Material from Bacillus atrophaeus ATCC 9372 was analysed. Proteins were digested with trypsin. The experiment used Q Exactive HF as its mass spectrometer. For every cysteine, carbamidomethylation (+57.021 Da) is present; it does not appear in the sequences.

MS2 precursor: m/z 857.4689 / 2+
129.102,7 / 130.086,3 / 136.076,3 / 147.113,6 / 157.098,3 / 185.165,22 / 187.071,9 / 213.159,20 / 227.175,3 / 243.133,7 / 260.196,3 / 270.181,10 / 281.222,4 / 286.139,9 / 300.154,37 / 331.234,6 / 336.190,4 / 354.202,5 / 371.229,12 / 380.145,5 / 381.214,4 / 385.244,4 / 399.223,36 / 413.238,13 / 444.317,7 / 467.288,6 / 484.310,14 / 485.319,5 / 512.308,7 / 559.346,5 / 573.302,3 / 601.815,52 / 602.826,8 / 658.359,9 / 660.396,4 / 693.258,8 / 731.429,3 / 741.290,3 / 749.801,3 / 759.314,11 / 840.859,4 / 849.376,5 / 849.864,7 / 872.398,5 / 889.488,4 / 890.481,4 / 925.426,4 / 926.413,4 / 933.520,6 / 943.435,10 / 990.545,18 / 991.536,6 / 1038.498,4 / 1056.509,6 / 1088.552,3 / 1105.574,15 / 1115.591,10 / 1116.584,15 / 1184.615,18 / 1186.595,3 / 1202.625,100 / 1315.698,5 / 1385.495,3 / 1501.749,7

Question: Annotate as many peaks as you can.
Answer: 147.113 [y1] | 260.196 [y2] | 331.234 [y3] | 444.317 [y4] | 559.346 [y5] | 660.396 [y6] | 731.429 [y7] | 933.520 [y9] | 990.545 [y10] | 1105.574 [y11] | 1202.625 [y12] | 601.815 [y12++] | 1315.698 [y13] | 658.359 [y13++] | 213.159 [b2] | 270.181 [b3] | 399.223 [b4] | 512.308 [b5] | 129.102 [y1-H2O] | 130.086 [y1-NH3] | 1088.552 [y11-NH3] | 1184.615 [y12-H2O] | 381.214 [b4-H2O] | 185.165 [a2] | 371.229 [a4] | 484.310 [a5] | 157.098 [VG internal] | 187.071 [GE internal] | 243.133 [EL internal] | 286.139 [VGE internal] | 300.154 [GEL internal] | 413.238 [DLAL internal]

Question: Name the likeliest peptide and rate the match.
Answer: LVGELPN(deam)GTTATDLALK
Chance of being right: 0.99

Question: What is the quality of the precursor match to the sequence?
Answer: Against the calculated m/z of 857.4671, the error is +2.1 ppm.

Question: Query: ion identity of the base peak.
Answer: The ion at m/z 1202.625 is y12, corresponding to the last 12 residues (PNGTTATDLALK), charge 1+.

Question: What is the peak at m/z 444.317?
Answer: Identity of m/z 444.317: y4 - the last 4 residues (LALK), charge 1+.